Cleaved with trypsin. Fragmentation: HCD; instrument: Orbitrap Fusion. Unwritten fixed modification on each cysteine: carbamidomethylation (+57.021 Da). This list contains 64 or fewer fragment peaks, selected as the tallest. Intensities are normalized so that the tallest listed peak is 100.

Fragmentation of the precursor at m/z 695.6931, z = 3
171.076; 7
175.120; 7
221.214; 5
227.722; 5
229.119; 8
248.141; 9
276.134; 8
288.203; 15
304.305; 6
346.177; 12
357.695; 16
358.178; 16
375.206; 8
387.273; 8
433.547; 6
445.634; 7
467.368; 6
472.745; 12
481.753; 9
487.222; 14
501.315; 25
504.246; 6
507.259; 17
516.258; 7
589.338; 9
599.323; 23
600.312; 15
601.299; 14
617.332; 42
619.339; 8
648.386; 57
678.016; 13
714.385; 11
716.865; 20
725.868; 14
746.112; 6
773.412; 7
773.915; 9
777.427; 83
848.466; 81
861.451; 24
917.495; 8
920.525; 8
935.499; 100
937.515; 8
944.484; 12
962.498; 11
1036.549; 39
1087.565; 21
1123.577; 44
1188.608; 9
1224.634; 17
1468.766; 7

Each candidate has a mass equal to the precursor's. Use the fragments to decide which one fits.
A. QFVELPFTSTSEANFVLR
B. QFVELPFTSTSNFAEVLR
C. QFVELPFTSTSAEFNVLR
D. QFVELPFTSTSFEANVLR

Candidate C, QFVELPFTSTSAEFNVLR.

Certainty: very strong
Labelled peaks:
  175.120 y1
  288.203 y2
  387.273 y3
  501.315 y4
  648.386 y5
  777.427 y6
  848.466 y7
  935.499 y8
  1036.549 y9
  1123.577 y10
  1224.634 y11
  1468.766 y13
  276.134 b2
  375.206 b3
  504.246 b4
  617.332 b5
  714.385 b6
  861.451 b7
  962.498 b8
  917.495 y8-H2O
  725.868 y13-H2O^2
  358.178 b3-NH3
  487.222 b4-NH3
  599.323 b5-H2O
  600.312 b5-NH3
  944.484 b8-H2O
  248.141 a2
  589.338 a5
  229.119 internal VE
  346.177 internal PFT